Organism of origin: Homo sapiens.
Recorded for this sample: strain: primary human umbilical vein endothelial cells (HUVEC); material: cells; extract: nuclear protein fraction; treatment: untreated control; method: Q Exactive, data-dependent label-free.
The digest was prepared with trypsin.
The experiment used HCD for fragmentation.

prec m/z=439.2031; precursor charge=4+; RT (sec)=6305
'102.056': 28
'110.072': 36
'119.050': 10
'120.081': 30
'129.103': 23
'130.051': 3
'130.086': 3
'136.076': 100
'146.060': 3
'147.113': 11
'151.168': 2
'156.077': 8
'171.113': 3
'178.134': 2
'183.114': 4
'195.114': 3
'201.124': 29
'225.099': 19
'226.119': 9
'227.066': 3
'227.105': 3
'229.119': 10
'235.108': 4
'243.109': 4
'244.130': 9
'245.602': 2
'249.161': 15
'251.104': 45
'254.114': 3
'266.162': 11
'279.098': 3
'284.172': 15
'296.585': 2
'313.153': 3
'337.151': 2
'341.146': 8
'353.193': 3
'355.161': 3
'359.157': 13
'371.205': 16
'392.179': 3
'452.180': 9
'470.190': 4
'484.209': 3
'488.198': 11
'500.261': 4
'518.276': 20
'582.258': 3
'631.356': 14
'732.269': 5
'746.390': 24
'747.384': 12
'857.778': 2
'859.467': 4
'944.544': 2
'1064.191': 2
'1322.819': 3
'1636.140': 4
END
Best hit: KDDEEN(deam)YLDLFSHK, probability 99%
Modified residues: deamidation on N6
Chemical formula: C77H112N18O29
Precursor error: -0.5 ppm
Intensity explained: 81%
Observed mass: 1752.783 Da
Fragment matches: imm(E) (102.056); imm(H) (110.072); imm(F) (120.081); y1-H2O (129.103); y1-NH3 (130.086); imm(Y) (136.076); y1 (147.113); internal-LD-CO (201.124); internal-SH (225.099); b2-H2O (226.119); b2-NH3 (227.105); internal-LD (229.119); internal-FS (235.108); b2 (244.130); internal-N(deam)Y-CO (251.104); y2-H2O (266.162); internal-N(deam)Y (279.098); y2 (284.172); b3-H2O (341.146); y3-H2O (353.193); b3 (359.157); y3 (371.205); b4-H2O (470.190); b4 (488.198); y4-H2O (500.261); y4 (518.276); y5 (631.356); b6 (732.269); y6 (746.390); y7 (859.467)